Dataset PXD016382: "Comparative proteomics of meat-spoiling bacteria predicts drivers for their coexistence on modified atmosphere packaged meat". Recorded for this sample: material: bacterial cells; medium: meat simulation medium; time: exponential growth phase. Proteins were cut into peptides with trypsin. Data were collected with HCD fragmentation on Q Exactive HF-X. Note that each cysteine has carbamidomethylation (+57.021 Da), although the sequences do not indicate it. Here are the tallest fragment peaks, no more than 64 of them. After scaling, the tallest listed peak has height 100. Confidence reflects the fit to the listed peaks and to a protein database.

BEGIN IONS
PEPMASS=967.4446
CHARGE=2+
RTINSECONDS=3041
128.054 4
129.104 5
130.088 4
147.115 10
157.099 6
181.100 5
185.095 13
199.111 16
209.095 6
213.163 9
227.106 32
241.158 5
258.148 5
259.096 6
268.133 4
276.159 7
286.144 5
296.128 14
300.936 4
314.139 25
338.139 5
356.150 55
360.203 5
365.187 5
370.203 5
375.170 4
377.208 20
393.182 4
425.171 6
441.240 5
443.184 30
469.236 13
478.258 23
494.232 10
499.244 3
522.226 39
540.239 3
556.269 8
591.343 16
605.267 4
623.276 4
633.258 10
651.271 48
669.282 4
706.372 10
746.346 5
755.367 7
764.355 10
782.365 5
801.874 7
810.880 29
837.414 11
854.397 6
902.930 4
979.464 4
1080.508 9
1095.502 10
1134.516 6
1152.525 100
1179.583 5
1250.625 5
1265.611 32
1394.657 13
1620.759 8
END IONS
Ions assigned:
| m/z | ion |
|---|---|
| 147.12 | y1 +K |
| 276.16 | y2 +E |
| 377.21 | y3 +T |
| 478.26 | y4 +T |
| 591.34 | y5 +L |
| 706.37 | y6 +D |
| 837.41 | y7 +M |
| 1095.50 | y9 +EE |
| 1152.53 | y10 +G |
| 1265.61 | y11 +I |
| 1394.66 | y12 +E |
| 1620.76 | y14 +PE |
| 810.88 | y14++ |
| 854.40 | y15++ +S |
| 902.93 | y16++ +P |
| 227.11 | b2 +EP |
| 314.14 | b3 +S |
| 540.24 | b5 +PE |
| 669.28 | b6 +E |
| 782.37 | b7 +I |
| 129.10 | y1-H2O |
| 130.09 | y1-NH3 |
| 258.15 | y2-H2O |
| 1134.52 | y10-H2O |
| 801.87 | y14-H2O++ |
| 209.10 | b2-H2O |
| 296.13 | b3-H2O |
| 393.18 | b4-H2O |
| 522.23 | b5-H2O |
| 651.27 | b6-H2O |
| 764.36 | b7-H2O |
| 199.11 | a2 |
| 286.14 | a3 |
| 157.10 | int(PS-CO) |
| 185.10 | int(PS) |
| 259.10 | int(EE) |
| 338.14 | int(PEE-H2O) |
| 356.15 | int(PEE) |
| 443.18 | int(SPEE) |
| 469.24 | int(PEEI) |
First choice: EPSPEEIGEEMDLTTEK (confidence 0.99)
Theoretical neutral mass: 1932.8510 Da
Precursor error: +12.2 ppm
Intensity explained: 83%
Bonds covered: 14 of 16
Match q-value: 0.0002
Protein: RNA polymerase sigma factor SigA (sigA, A0A1D2LHL7)
Residues: 227-243
Observed mass: 1932.875 Da
Stretches of unproven order: P4-E5